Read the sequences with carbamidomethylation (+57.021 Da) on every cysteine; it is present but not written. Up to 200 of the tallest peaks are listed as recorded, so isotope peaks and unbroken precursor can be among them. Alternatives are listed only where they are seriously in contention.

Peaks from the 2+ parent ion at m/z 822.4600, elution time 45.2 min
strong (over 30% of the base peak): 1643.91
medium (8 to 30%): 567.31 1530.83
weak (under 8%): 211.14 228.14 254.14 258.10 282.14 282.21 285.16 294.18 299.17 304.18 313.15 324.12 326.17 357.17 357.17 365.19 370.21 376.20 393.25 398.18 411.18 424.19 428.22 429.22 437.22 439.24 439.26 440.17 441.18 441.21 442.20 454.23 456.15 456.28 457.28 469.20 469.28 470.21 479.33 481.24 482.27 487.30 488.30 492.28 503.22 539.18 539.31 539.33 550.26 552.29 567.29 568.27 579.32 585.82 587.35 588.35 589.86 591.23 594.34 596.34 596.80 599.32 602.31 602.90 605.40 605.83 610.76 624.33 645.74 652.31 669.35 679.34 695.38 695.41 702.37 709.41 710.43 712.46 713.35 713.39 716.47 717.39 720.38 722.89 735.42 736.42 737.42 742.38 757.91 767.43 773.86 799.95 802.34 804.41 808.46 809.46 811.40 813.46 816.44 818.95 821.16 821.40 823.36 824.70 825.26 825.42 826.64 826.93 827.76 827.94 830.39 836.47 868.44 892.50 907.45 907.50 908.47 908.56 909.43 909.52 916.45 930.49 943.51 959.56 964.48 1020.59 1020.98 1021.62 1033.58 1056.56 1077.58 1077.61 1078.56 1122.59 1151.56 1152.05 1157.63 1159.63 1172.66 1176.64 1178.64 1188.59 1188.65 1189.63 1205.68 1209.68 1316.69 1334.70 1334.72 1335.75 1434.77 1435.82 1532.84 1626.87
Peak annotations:
211.14 → b2
285.16 → y2-H2O
326.17 → internal-PVE
357.17 → internal-VEQ
370.21 → internal-QGLA
428.22 → internal-EQGL
439.26 → b4
487.30 → y4
539.31 → y10 2+
567.31 → b5
588.35 → y5
594.34 → y11-H2O 2+
596.34 → a6
624.33 → b6
717.39 → y13 2+
720.38 → b7-NH3
735.42 → y6
737.42 → b7
808.46 → b8
813.46 → precursor-H2O 2+
836.47 → y7
907.50 → y8
1020.59 → y9
1056.56 → b10
1077.61 → y10
1157.63 → b11
1188.65 → y11-NH3
1205.68 → y11
1316.69 → y12-H2O
1334.70 → y12
1530.83 → y14
1643.91 → precursor
Peptide call: IPVEQGLATFTALQR (secure)
PTMs: none; Elemental formula: C74H122N20O22; Calculated mass: 1642.9043 Da; Precursor error: +0.7 ppm; Matched intensity: 68%; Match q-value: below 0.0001; Neutral mass: 1642.905 Da; Order not fixed by the main ion series: A12-R15

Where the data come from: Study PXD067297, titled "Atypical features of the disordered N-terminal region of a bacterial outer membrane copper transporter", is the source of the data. The specimen is from Caulobacter vibrioides NA1000. Conditions of this sample: strain: NA1000; medium: PYE. For digestion, trypsin was used. Data acquired on timsTOF Pro.